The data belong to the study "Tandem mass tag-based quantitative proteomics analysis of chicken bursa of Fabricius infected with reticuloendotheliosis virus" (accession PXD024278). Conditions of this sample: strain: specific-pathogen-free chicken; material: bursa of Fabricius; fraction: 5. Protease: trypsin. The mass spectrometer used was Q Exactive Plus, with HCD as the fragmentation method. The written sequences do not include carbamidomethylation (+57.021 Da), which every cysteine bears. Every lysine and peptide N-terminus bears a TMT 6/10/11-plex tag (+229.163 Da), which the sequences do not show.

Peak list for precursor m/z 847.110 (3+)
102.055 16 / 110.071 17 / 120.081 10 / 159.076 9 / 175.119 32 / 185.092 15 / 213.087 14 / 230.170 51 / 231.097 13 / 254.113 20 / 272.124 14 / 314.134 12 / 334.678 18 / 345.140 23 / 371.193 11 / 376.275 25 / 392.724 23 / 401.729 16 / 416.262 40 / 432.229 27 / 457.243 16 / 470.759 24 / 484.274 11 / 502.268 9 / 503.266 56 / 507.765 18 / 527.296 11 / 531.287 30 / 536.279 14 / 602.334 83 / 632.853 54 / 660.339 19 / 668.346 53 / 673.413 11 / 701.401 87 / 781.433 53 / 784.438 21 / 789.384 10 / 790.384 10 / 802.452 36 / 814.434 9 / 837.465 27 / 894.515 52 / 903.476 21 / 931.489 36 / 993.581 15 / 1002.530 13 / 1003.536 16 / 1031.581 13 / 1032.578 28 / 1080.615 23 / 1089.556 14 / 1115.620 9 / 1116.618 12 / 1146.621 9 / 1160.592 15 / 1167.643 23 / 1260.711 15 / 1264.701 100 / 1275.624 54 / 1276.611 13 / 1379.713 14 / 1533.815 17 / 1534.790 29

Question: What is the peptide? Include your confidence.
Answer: {"ASDVVTETGADPSSVLLHDIQR": "high, 99%"}

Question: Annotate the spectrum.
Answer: 102.055 = imm. E, 110.071 = imm. H, 159.076 = int(TG), 175.119 = y1, 185.092 = int(PS), 213.087 = int(DP), 230.170 = intact tag, 231.097 = int(TE), 254.113 = int(PSS-H2O), 272.124 = int(PSS), 334.678 = y5++, 345.140 = int(TGAD), 371.193 = int(PSSV), 416.262 = y3, 484.274 = int(PSSVL), 503.266 = b3, 531.287 = y4, 602.334 = b4, 632.853 = y11++, 668.346 = y5, 701.401 = b5, 781.433 = y6, 784.438 = b6-H2O, 802.452 = b6, 894.515 = y7, 931.489 = b7, 993.581 = y8, 1080.615 = y9, 1089.556 = b9, 1160.592 = b10, 1167.643 = y10, 1264.701 = y11, 1275.624 = b11, 1379.713 = y12

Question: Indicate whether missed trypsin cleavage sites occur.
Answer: It has none.

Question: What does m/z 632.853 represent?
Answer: Ion y11++ is the peak at m/z 632.853: the last 11 residues (PSSVLLHDIQR), charge 2+.